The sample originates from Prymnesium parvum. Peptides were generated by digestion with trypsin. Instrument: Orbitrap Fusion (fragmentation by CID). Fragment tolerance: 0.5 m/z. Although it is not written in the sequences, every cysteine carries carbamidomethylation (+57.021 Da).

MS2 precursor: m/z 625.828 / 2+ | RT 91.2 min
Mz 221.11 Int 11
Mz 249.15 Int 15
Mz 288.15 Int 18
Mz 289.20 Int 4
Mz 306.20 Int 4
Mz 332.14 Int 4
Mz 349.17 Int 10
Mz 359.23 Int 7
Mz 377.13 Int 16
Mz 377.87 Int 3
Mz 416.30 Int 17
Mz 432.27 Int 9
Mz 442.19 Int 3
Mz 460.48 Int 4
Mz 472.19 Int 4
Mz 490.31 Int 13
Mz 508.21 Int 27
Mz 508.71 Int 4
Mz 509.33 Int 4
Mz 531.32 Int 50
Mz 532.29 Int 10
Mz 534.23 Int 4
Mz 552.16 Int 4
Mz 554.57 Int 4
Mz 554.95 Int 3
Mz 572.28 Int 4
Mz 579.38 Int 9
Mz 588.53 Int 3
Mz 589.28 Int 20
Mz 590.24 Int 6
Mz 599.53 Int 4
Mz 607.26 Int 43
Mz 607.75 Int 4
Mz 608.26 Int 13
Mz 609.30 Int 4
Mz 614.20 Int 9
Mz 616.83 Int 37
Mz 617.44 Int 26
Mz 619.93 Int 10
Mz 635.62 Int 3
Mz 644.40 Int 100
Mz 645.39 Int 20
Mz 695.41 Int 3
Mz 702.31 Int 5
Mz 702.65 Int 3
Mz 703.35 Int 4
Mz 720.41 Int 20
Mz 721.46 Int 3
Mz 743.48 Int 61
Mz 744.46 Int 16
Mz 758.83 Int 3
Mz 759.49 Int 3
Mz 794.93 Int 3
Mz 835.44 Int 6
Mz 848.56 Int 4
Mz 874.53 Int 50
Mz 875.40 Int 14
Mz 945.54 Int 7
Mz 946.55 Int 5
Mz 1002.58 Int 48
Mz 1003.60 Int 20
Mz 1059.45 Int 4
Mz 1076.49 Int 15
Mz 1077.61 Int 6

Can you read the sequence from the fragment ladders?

The precursor, m/z 625.828 with charge state 2+, has neutral mass 1249.641 Da.

y ions: C-terminus first, starting mass water plus a proton (19.018):
y(n) 416.30: +397.28 = a gap (residues unknown)
y(n) 531.32: +115.02 = D
y(n) 644.40: +113.08 = L/I
y(n) 743.48: +99.08 = V
y(n) 874.53: +131.05 = M
y(n) 1002.58: +128.05 = a mass that would fit K/Q, or A + G
Delta mass, final y ion to intact peptide (MH+): 248.07 = a mass that would fit F + T, or M(+15.99) + T

b-ion ladder, read starting at the N-terminus, from a single proton (1.007):
b2 249.15: +248.14 = a mass that would fit F + T, or M(+15.99) + T
b3 306.20: +57.05 = G
b4 377.13: +70.93 = A
b5 508.21: +131.08 = M
b6 607.26: +99.05 = V
b7 720.41: +113.15 = L/I
b8 835.44: +115.03 = D
b10 1076.49: +241.05 = a mass that would fit K/Q + L/I
From the final b ion to the full peptide (MH+, water subtracted): 156.15 = R

From these steps alone: {248.14}GAMVLD{241.05}R. L stands for leucine or isoleucine, which have the same mass.

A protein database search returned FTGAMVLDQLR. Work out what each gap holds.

Gap 248.14 -> FT (248.116)
Gap 241.05 -> QL (241.143)
The whole peptide comes to 1249.649 Da, against 1249.641 measured.

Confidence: confident
Assignments: 644.40 = y5 | 743.48 = y6 | 531.32 = y4 | 874.53 = y7 | 1002.58 = y9 | 607.26 = b6 | 616.83 = p-H2O^2 | 508.21 = b5 | 1003.60 = y9 13C | 589.28 = b6-H2O | 720.41 = b7 | 645.39 = y5 13C | 288.15 = b3-H2O or y2 | 416.30 = y3 | 377.13 = b4 | 744.46 = y6 13C | 1076.49 = b10 | 249.15 = b2 | 875.40 = y7 13C | 490.31 = b5-H2O | 221.11 = a2 | 349.17 = a4 | 532.29 = y4 13C | 359.23 = b4-H2O | 1077.61 = b10 13C | 590.24 = b6-H2O 13C | 835.44 = b8 | 702.31 = b7-H2O | 306.20 = b3 | 1059.45 = b10-NH3 | 721.46 = b7 13C